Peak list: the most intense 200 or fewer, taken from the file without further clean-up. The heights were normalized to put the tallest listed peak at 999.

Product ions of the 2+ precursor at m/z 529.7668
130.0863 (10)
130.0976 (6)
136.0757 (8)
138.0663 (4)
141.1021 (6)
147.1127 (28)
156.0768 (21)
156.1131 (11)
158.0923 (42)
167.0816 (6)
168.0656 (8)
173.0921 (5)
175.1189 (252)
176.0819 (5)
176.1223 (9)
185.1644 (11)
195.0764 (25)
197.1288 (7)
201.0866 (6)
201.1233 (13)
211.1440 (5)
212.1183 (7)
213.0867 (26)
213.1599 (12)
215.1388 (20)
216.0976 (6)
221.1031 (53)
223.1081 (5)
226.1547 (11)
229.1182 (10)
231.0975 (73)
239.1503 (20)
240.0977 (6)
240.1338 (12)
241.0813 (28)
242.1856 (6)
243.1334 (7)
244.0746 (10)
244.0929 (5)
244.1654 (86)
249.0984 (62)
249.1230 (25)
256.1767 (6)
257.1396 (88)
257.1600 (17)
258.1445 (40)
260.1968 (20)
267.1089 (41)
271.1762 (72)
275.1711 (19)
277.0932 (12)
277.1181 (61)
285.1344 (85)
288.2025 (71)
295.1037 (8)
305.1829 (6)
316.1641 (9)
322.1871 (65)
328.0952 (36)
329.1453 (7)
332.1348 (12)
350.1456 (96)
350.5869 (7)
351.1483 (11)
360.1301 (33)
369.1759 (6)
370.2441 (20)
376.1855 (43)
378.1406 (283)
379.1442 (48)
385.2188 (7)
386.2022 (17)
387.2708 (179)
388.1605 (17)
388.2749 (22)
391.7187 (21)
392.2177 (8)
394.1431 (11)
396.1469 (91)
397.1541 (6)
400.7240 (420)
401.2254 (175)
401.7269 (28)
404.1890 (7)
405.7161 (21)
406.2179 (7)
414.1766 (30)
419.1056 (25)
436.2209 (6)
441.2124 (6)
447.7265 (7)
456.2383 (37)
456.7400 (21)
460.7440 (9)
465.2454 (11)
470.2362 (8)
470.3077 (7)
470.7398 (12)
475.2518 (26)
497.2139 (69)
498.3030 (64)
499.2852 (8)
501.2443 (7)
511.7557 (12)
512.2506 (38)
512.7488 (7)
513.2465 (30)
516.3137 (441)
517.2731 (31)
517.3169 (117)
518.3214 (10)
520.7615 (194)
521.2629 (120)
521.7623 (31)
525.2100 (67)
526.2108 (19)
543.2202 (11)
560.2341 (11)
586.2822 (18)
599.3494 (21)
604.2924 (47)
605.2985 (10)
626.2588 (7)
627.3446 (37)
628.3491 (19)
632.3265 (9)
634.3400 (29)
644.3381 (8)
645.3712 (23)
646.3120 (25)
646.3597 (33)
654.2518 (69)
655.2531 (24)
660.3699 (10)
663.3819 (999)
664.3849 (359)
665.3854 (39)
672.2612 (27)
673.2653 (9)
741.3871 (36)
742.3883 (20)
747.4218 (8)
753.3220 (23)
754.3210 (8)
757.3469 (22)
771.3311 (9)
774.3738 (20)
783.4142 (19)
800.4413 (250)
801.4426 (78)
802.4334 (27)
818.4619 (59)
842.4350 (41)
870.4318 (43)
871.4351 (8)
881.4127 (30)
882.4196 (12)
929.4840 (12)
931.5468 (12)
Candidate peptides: {"EEHFEVLR": 0.99}
Chemical formula: C47H71N13O15
Matched intensity: 75%
Bond coverage: 7 of 7
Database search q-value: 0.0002
Protein match: Titin (Ttn, A2ASS6)
Residues: 916-923
Fragment annotation: 158.0923 [y1-NH3], 175.1189 [y1], 176.1223 [y1 13C], 185.1644 [internal VL-CO], 201.1233 [internal EV-CO], 213.1599 [internal VL], 229.1182 [internal EV], 231.0975 [a2], 241.0813 [b2-H2O], 249.0984 [internal EH-H2O], 249.1230 [internal FE-CO], 257.1396 [internal HF-CO], 267.1089 [internal EH], 271.1762 [y2-NH3], 277.1181 [internal FE], 285.1344 [internal HF], 288.2025 [y2], 370.2441 [y3-NH3], 376.1855 [internal FEV], 378.1406 [b3-H2O], 379.1442 [b3-H2O 13C], 387.2708 [y3], 388.2749 [y3 13C], 391.7187 [y6-H2O++], 392.2177 [y6-H2O++ 13C], 396.1469 [b3], 397.1541 [b3 13C], 400.7240 [y6++], 401.2254 [y6++ 13C], 401.7269 [y6++ 13C2], 414.1766 [internal EHF], 456.2383 [y7-H2O++], 456.7400 [y7-H2O++ 13C], 465.2454 [y7++], 498.3030 [y4-H2O], 499.2852 [y4-NH3], 513.2465 [internal HFEV], 516.3137 [y4], 517.3169 [y4 13C], 518.3214 [y4 13C2], 520.7615 [precursor-H2O++], 521.2629 [precursor-H2O++ 13C], 521.7623 [precursor-H2O++ 13C2], 525.2100 [b4-H2O], 526.2108 [b4-H2O 13C], 543.2202 [b4], 645.3712 [y5-H2O], 646.3597 [y5-NH3], 654.2518 [b5-H2O], 655.2531 [b5-H2O 13C], 663.3819 [y5], 664.3849 [y5 13C], 665.3854 [y5 13C2], 672.2612 [b5], 673.2653 [b5 13C], 753.3220 [b6-H2O], 754.3210 [b6-H2O 13C], 771.3311 [b6], 783.4142 [y6-NH3], 800.4413 [y6], 801.4426 [y6 13C], 929.4840 [y7]

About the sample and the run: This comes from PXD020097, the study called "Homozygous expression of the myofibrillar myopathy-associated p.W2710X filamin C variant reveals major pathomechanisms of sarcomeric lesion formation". Organism(s): Mus musculus. Recorded for this sample: material: soleus muscle fiber sarcoplasm, laser-microdissected; extract: tryptic digest. The protease used was trypsin. Acquired on Q Exactive.